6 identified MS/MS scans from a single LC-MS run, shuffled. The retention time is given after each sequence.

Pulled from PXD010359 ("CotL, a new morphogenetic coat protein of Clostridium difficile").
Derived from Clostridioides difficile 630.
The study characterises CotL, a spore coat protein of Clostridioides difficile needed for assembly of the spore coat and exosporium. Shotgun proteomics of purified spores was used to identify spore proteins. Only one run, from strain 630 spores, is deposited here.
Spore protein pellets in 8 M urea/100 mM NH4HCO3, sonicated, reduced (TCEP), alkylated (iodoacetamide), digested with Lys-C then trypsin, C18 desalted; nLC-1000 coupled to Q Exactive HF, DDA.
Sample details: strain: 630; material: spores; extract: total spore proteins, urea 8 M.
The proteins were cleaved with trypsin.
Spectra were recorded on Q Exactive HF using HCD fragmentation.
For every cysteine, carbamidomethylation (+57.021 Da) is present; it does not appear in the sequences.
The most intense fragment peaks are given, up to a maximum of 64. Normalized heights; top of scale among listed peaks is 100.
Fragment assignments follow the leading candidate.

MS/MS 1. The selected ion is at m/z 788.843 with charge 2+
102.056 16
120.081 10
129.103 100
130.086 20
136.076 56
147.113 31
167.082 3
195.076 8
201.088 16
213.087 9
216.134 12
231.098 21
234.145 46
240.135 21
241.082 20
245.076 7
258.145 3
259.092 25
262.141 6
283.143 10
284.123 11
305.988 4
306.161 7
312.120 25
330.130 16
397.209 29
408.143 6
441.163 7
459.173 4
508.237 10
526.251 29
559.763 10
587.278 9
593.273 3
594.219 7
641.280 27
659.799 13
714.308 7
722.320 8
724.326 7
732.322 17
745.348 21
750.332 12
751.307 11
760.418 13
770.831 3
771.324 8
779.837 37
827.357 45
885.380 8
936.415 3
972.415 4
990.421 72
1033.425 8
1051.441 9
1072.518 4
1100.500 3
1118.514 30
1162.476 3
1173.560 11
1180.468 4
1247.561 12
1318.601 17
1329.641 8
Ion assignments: 102.056 [a1+], 129.103 [y1-H2O+], 130.086 [y1-NH3+], 136.076 [immonium Y], 147.113 [y1+], 201.088 [int EA], 216.134 [y2-H2O+], 231.098 [a2+], 234.145 [y2+], 240.135 [int EK-H2O], 241.082 [b2-H2O+], 245.076 [int DE], 258.145 [int EK], 259.092 [b2+], 312.120 [b3-H2O+], 330.130 [b3+], 397.209 [y3+], 408.143 [int DEY], 441.163 [b4-H2O+], 459.173 [b4+], 508.237 [y4-H2O+], 526.251 [y4+], 559.763 [y8++], 593.273 [int KYWD], 594.219 [int YWDE], 641.280 [y5+], 659.799 [y10++], 724.326 [y11++], 732.322 [b6-H2O+], 750.332 [b6+], 779.837 [p-H2O++], 827.357 [y6+], 936.415 [b7+], 972.415 [y7-H2O+], 990.421 [y7+], 1033.425 [b8-H2O+], 1051.441 [b8+], 1100.500 [y8-H2O+], 1118.514 [y8+], 1162.476 [b9-H2O+], 1180.468 [b9+], 1247.561 [y9+], 1318.601 [y10+]
Peptide matches:
#1 EEAEKYWDEYSK (confidence 0.99)
Eluted at 40.2 min

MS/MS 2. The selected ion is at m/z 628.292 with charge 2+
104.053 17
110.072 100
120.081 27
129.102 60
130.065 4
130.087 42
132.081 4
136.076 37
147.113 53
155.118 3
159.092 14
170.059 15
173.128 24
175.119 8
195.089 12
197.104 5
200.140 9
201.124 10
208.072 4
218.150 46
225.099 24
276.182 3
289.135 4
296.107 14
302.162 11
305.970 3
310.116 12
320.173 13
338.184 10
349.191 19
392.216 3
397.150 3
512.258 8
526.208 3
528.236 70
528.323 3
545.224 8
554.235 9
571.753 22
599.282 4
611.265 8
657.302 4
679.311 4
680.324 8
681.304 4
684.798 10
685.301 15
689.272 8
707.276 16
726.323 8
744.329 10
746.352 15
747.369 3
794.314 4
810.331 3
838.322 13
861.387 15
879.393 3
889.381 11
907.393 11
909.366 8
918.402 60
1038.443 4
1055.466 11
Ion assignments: 104.053 [immonium M], 110.072 [immonium H], 120.081 [immonium F], 129.102 [y1-H2O+], 130.087 [y1-NH3+], 136.076 [immonium Y], 147.113 [y1+], 173.128 [a2+], 195.089 [int HG], 197.104 [int SH-CO], 200.140 [y2-H2O+], 201.124 [b2+], 218.150 [y2+], 225.099 [int SH], 310.116 [int HGN(+0.98)], 320.173 [b3-H2O+], 338.184 [b3+], 349.191 [y3+], 397.150 [int SHGN(+0.98)], 512.258 [y4+], 528.236 [y9++], 571.753 [y10++], 599.282 [y5+], 657.302 [b6+], 726.323 [b7-H2O+], 744.329 [b7+], 746.352 [y6+], 861.387 [y7+], 889.381 [b8-H2O+], 907.393 [b8+], 918.402 [y8+], 1038.443 [b9+], 1055.466 [y9+]
Peptide matches:
#1 LSHGN(+0.98)FSYMAK (confidence 0.99)
Eluted at 35.3 min

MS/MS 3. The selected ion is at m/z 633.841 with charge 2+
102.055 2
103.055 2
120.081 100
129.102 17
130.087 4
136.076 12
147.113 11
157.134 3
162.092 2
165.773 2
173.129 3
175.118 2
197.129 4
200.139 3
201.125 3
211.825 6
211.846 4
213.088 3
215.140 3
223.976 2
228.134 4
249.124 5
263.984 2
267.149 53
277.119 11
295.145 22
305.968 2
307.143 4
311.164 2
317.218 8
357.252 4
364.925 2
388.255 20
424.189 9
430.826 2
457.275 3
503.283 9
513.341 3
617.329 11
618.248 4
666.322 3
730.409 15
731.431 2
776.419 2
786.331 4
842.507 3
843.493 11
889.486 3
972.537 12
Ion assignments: 102.055 [immonium E], 120.081 [immonium F], 129.102 [y1-H2O+], 130.087 [y1-NH3+], 147.113 [y1+], 200.139 [int LN-CO], 228.134 [int LN], 249.124 [int FE-CO], 267.149 [a2+], 277.119 [int FE], 295.145 [b2+], 317.218 [y3+], 388.255 [y4+], 424.189 [b3+], 503.283 [y5+], 617.329 [y6+], 730.409 [y7+], 843.493 [y8+], 972.537 [y9+]
Peptide matches:
#1 FFEILNN(+0.98)AGIK (confidence 0.98)
Eluted at 81.9 min

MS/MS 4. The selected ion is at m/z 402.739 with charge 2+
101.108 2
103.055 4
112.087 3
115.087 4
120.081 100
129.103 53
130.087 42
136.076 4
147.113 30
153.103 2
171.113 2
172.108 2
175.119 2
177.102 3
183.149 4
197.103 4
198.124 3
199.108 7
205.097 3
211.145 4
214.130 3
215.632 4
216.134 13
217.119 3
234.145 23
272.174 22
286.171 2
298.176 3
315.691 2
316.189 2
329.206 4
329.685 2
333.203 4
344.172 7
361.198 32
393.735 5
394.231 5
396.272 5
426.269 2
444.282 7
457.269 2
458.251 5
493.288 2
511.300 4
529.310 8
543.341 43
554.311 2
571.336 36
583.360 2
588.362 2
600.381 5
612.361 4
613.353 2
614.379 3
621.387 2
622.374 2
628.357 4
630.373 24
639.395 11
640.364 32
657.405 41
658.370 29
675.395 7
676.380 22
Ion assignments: 101.108 [immonium K], 112.087 [immonium R-NH3], 120.081 [immonium F], 129.103 [y1-H2O+], 130.087 [y1-NH3+], 147.113 [y1+], 177.102 [a2+], 183.149 [int PL-CO], 205.097 [b2+], 211.145 [int PL], 214.130 [y4-NH3++], 216.134 [y2-H2O+], 217.119 [y2-NH3+], 234.145 [y2+], 286.171 [b5++], 298.176 [int PLS], 329.206 [y6++], 329.685 [b6++], 333.203 [a3+], 344.172 [b3-NH3+], 361.198 [b3+], 393.735 [p-H2O++], 394.231 [p-NH3++], 426.269 [y4-H2O+], 444.282 [y4+], 458.251 [b4+], 543.341 [a5+], 554.311 [b5-NH3+], 571.336 [b5+], 583.360 [y5-NH3+], 600.381 [y5+], 630.373 [a6+], 639.395 [y6-H2O+], 640.364 [b6-H2O+], 657.405 [y6+], 658.370 [b6+]
Peptide matches:
#1 FGRPLSK (confidence 0.99)
Eluted at 30.3 min

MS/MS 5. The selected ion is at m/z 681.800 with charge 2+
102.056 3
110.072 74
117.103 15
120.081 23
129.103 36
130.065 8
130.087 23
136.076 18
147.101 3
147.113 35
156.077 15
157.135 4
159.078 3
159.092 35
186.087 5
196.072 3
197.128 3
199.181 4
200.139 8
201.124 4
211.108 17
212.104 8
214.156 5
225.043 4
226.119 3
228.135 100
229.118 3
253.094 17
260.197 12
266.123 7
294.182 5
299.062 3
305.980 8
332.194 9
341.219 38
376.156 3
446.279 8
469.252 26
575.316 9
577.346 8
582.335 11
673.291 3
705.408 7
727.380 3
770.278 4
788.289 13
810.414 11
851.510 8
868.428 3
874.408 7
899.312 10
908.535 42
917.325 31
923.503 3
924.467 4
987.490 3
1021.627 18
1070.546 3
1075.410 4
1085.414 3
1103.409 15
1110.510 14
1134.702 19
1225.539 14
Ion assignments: 102.056 [immonium E], 110.072 [immonium H], 120.081 [immonium F], 129.103 [y1-H2O+], 130.087 [y1-NH3+], 147.113 [y1+], 159.092 [immonium W], 253.094 [b2+], 260.197 [y2+], 446.279 [y3+], 575.316 [y4+], 673.291 [p-NH3++], 770.278 [b7-H2O+], 788.289 [b7+], 899.312 [b8-H2O+], 917.325 [b8+], 1075.410 [a9+], 1103.409 [b9+], 1110.510 [y9+], 1225.539 [y10+]
Peptide matches:
#1 HN(+0.98)GESFDEWIK (confidence 0.99)
Eluted at 61.4 min

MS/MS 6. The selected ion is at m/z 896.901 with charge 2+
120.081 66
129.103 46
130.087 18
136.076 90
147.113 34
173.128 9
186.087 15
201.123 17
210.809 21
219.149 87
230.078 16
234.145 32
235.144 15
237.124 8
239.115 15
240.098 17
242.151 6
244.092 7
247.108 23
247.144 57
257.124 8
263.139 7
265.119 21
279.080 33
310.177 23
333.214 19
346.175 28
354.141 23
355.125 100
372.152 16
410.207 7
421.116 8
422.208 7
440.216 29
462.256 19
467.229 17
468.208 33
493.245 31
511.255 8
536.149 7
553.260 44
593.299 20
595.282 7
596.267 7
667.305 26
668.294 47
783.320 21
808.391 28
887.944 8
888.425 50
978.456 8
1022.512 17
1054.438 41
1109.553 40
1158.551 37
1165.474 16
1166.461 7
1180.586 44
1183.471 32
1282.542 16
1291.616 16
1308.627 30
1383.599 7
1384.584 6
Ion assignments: 120.081 [immonium F], 129.103 [y1-H2O+], 130.087 [y1-NH3+], 136.076 [immonium Y], 147.113 [y1+], 173.128 [int TV-CO], 201.123 [int TV], 219.149 [a2+], 230.078 [int N(+0.98)N], 235.144 [int VY-CO], 237.124 [int YT-CO], 244.092 [int NE], 247.108 [int YT-H2O], 247.144 [b2+], 263.139 [int VY], 265.119 [int YT], 310.177 [y2+], 410.207 [b3+], 493.245 [b4-H2O+], 511.255 [b4+], 553.260 [y4+], 668.294 [y5+], 783.320 [y6+], 1054.438 [y9+], 1165.474 [y10-H2O+], 1166.461 [y10-NH3+], 1183.471 [y10+], 1282.542 [y11+], 1383.599 [y12+]
Peptide matches:
#1 FVYTVEGVDDN(+0.98)NEYK (confidence 0.95)
Eluted at 59.2 min